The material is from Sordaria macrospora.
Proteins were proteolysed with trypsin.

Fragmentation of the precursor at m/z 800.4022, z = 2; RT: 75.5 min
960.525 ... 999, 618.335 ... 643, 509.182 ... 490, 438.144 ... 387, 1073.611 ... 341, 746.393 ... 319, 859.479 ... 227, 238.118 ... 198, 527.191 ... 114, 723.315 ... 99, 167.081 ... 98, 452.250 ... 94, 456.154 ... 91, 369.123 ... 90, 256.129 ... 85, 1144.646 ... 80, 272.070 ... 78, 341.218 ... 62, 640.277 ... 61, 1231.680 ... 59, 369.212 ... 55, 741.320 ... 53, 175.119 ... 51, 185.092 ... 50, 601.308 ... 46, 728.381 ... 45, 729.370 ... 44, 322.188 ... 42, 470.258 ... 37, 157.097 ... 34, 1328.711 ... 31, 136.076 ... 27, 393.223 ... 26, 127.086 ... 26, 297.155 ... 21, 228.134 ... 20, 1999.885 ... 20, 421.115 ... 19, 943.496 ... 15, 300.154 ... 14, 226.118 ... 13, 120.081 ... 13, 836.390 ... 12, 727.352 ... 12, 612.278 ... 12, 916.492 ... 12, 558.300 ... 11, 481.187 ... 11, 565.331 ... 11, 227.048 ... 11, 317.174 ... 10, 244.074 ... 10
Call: C[Carbamidomethyl]Q[Ammonia-loss]PSAITLQPQAFR (prob. 75%)
Observed mass: 1598.790 Da
Annotation: 960.53 y8, 618.34 y5, 509.18 b5-H2O, 438.14 b4-H2O, 1073.61 y9, 746.39 y6, 859.48 y7, 238.12 int PSA-H2O, 527.19 b5, 723.32 b7-H2O, 167.08 int PS-H2O, 456.15 b4, 369.12 b3, 256.13 int PSA, 1144.65 y10, 272.07 b2, 640.28 b6, 1231.68 y11, 369.21 int PSAI, 741.32 b7, 175.12 y1, 185.09 int PS, 601.31 y5-NH3, 729.37 y6-NH3, 322.19 y2, 470.26 int PSAIT, 157.10 int PS-CO, 393.22 y3, 297.16 int PQA, 943.50 y8-NH3, 226.12 int QP, 120.08 F immonium, 836.39 b8-H2O, 612.28 a6, 244.07 a2